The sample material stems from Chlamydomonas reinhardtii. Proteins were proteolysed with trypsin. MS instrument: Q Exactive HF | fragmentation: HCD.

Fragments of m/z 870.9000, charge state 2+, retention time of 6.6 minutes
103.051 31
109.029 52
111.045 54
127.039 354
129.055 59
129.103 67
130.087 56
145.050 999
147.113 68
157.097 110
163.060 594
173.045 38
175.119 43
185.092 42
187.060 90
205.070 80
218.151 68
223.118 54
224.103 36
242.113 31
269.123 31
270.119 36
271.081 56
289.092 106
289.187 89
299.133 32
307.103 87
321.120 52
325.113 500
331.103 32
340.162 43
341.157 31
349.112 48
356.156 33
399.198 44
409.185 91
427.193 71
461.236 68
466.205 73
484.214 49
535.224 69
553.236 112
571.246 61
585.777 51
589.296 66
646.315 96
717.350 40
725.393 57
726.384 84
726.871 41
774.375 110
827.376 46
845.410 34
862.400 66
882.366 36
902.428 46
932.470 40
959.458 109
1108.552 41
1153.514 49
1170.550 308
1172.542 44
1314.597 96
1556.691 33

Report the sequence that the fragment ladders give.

The neutral mass is 1739.785 Da for the 2+ precursor at m/z 870.9000.

Here is the y series, read from the C-terminus and starting from water plus a proton (19.018):
y1 147.113: +128.095 = K
y2 218.151: +71.038 = A
y3 289.187: +71.036 = A
y5 461.236: +172.049 = a gap that may be D + G (this step gives no order)
y? 589.296: +128.060 = a gap that may be Q, or A + G (this step gives no order)
y? 646.315: +57.019 = G
y? 717.350: +71.035 = A
y? 774.375: +57.025 = G
y? 845.410: +71.035 = A
y? 902.428: +57.018 = G
y? 959.458: +57.030 = G
y? 1170.550: +211.092 = a gap that may be N + P (this step gives no order)
y? 1314.597: +144.047 = a gap that may be G + S (this step gives no order)
y? 1556.691: +242.094 = a gap that may be N + Q (this step gives no order)
How far from the last y ion to MH+? 184.10 = a gap that may be A + L/I, or P + S (this step gives no order)

Stepping through the b ions from the N-terminus, beginning from a proton (1.007):
b2 185.092: +184.085 = a gap that may be P + S (this step gives no order)
b3 242.113: +57.021 = G
b4 299.133: +57.020 = G
b5 356.156: +57.023 = G
b6 427.193: +71.037 = A
b7 484.214: +57.021 = G
b8 571.246: +87.032 = S

Together the steps give (184.085 Da)GGGAGS(211.092 Da)GGAGAG(128.060 Da)(172.049 Da)AAK, with each open stretch written as its mass.

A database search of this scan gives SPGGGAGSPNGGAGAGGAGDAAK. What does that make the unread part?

184.085 Da is SP, whose residues add up to 184.085.
211.092 Da is PN, whose residues add up to 211.096.
128.060 Da is GA, whose residues add up to 128.059.
172.049 Da is GD, whose residues add up to 172.048.
The peptide's calculated mass is 1739.782 Da.

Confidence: 99%
Peak assignments: y1-H2O = 129.103, y1-NH3 = 130.087, y1 = 147.113, a2 = 157.097, b2 = 185.092, y2 = 218.151, b3-H2O = 224.103, b3 = 242.113, internal PNG = 269.123, y3 = 289.187, b4 = 299.133, internal PGGGA = 340.162, b5 = 356.156, a6 = 399.198, b6-H2O = 409.185, b6 = 427.193, y5 = 461.236, b7-H2O = 466.205, b7 = 484.214, b8-H2O = 553.236, b8 = 571.246, y15++ = 585.777, y7 = 589.296, y8 = 646.315, y9 = 717.350, y10 = 774.375, y22++ = 827.376, y11 = 845.410, y12 = 902.428, y13 = 959.458, y15-NH3 = 1153.514, y15 = 1170.550, y17 = 1314.597, y21 = 1556.691